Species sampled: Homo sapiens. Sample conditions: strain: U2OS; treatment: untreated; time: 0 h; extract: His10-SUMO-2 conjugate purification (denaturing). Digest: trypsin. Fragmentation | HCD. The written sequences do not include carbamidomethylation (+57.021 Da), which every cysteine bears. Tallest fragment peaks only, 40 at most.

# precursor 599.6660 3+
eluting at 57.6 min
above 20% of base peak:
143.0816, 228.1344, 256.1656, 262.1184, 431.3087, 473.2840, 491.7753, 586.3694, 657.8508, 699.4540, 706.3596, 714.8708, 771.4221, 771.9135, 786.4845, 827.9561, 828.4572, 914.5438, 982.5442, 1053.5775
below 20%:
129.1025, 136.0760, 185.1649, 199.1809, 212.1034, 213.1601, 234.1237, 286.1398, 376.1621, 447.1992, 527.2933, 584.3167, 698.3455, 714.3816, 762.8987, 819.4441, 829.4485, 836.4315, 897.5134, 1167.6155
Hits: {"[+43.0058]-VLINFNAPNPQDRKK": 0.99}
Mods: carbamylation on the N-terminus | Monoisotopic mass: 1795.9693 Da | Precursor mass error: +3.8 ppm | Share of listed intensity explained: 57% | Cleavages seen: 8 of 14 | Protein: IQ motif and SEC7 domain-containing protein 1 (IQSEC1, Q6DN90) | Residues: 838-852 | Species: Homo sapiens | Neutral mass: 1795.976 Da | Stretches of unproven order: P8-D12, R13-K15
Interpreted peaks:
129.1025,y1-H2O
143.0816,b1
212.1034,int PN
228.1344,int IN
234.1237,int NF-CO
256.1656,b2
262.1184,int NF
376.1621,int NFN
431.3087,y3
447.1992,int NFNA
491.7753,y8++
527.2933,y9++
584.3167,y10++
657.8508,y11++
706.3596,y12-NH3++
714.8708,y12++
762.8987,y13-NH3++
819.4441,y14-NH3++
827.9561,y14++
828.4572,y14++ M+1
982.5442,y8
1053.5775,y9
1167.6155,y10